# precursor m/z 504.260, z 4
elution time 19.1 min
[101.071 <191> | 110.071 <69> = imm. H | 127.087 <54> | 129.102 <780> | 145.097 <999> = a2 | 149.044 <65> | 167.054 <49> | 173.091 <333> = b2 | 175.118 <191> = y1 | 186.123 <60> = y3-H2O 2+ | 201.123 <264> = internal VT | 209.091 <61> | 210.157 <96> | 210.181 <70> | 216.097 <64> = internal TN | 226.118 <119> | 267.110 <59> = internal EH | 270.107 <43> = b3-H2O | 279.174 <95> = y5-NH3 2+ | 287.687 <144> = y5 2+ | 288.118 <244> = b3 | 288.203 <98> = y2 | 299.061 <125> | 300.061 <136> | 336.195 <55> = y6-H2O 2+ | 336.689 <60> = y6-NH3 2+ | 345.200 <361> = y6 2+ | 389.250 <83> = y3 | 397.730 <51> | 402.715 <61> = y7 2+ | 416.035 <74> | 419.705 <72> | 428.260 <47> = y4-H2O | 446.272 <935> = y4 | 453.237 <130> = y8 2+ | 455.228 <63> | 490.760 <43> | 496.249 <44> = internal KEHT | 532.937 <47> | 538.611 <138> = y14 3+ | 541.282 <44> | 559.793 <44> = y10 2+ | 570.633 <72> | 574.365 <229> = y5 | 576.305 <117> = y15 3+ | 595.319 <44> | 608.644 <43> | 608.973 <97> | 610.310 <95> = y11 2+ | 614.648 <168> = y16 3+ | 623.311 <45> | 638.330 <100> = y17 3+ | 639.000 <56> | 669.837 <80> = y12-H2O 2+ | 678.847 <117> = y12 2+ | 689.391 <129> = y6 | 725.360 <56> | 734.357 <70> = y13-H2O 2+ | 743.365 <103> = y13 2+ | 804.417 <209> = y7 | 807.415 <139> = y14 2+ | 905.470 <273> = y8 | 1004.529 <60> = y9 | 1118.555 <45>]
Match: TADIKEHTNVTDDKGTLR (99%)
Formula: C83H140N26O32
Monoisotopic mass: 2013.0127 Da
Neutral mass: 2013.011 Da

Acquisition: Peptides were produced with trypsin as the protease. Data acquired on Q Exactive HF.